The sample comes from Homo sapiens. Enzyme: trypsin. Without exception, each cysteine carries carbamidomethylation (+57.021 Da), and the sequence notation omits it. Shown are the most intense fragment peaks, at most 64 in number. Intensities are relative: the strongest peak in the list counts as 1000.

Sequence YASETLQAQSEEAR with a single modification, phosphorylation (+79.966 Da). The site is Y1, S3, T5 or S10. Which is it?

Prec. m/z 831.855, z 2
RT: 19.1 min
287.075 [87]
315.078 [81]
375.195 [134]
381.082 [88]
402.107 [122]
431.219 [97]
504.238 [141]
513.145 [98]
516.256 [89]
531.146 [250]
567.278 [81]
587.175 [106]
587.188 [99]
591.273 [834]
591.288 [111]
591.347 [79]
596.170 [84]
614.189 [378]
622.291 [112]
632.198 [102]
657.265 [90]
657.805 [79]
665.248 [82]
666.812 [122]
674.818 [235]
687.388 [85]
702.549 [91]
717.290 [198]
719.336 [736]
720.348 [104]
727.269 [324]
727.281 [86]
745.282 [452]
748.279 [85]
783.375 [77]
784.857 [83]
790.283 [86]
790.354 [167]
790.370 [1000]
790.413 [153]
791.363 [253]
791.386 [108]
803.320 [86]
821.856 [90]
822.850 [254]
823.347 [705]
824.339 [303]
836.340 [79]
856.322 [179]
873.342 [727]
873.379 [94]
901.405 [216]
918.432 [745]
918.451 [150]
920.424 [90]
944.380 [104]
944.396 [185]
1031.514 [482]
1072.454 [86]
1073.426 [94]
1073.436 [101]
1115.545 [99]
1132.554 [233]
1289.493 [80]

For b2 at 315.078 and y12++ at 674.818, Y1 gives a match and placement on S3 gives none. Take b4 at 531.146, y12++ at 674.818 and y10 at 1132.554: this evidence fits Y1 and not T5. Checked against y5 at 591.273, y7 at 790.370 and y8 at 918.432: Y1 fits, no fit for S10. Result: site Y1, Y(+79.97)ASETLQAQSEEAR.

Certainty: 0.99
Peak identities: 287.075 a2, 315.078 b2, 375.195 y3, 402.107 b3, 504.238 y4, 513.145 b4-H2O, 516.256 y9++, 531.146 b4, 591.273 y5, 614.189 b5-H2O, 622.291 y11-H2O++, 632.198 b5, 674.818 y12++, 717.290 a6, 719.336 y6, 727.269 b6-H2O, 745.282 b6, 790.370 y7, 822.850 precursor-H2O++, 823.347 precursor-NH3++, 856.322 b7-NH3, 873.342 b7, 901.405 y8-NH3, 918.432 y8, 944.380 b8, 1031.514 y9, 1072.454 b9, 1115.545 y10-NH3, 1132.554 y10